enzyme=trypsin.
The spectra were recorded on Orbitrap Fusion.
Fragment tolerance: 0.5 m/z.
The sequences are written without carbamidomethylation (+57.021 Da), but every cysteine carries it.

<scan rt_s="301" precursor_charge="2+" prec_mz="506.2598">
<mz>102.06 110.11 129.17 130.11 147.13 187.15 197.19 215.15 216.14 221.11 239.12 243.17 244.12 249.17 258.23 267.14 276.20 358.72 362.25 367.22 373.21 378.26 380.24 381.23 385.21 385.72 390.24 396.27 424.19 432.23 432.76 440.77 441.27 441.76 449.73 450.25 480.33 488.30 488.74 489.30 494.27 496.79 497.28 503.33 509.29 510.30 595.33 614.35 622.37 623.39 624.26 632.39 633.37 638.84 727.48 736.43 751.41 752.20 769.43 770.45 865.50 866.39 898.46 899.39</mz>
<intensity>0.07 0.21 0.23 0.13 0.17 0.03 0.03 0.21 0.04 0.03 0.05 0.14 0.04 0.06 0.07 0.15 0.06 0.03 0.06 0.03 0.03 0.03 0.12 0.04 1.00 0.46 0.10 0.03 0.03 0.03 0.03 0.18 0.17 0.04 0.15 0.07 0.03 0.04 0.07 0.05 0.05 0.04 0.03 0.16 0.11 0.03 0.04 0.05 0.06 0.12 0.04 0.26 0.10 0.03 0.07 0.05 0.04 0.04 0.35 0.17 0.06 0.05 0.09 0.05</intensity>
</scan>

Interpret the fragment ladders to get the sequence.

In neutral form, the 2+ precursor at m/z 506.2598 has a mass of 1010.505 Da.

y series, C-terminal residue first, counted from water plus a proton (19.018):
y1 147.13: +128.11 = K/Q
y2 276.20: +129.07 = E
y3 390.24: +114.04 = N
y4 503.33: +113.09 = L/I
y5 632.39: +129.06 = E
y6 769.43: +137.04 = H
y7 898.46: +129.03 = E
Between the last y ion and the whole peptide (MH+): 113.05 = L/I

b ions in order from the N-terminus, measured from a proton (1.007):
b2 243.17: +242.16 = maybe E + L/I, or K/Q + N; order not shown
b3 380.24: +137.07 = H
b4 509.29: +129.05 = E
b5 622.37: +113.08 = L/I
b6 736.43: +114.06 = N
b7 865.50: +129.07 = E
MH+ less water exceeds the last b ion by 128.00, corresponding to K/Q

The matched peptide reads LEHELNEK and has a calculated mass of 1010.503 Da. The masses do not tell L from I or K from Q, so that choice is not read from the ladders.

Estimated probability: 99%
Labelled peaks:
110.11,H immonium
129.17,y1-18
147.13,y1
215.15,a2
243.17,b2
258.23,y2-18
276.20,y2
362.25,b3-18
373.21,y3-17
380.24,b3
381.23,b3 M+1
385.21,y6^2
390.24,y3
440.77,y7-18^2
449.73,y7^2
497.28,parent-18^2
503.33,y4
509.29,b4
510.30,b4 M+1
614.35,y5-18
622.37,b5
632.39,y5
633.37,y5 M+1
736.43,b6
751.41,y6-18
769.43,y6
770.45,y6 M+1
865.50,b7
898.46,y7
899.39,y7 M+1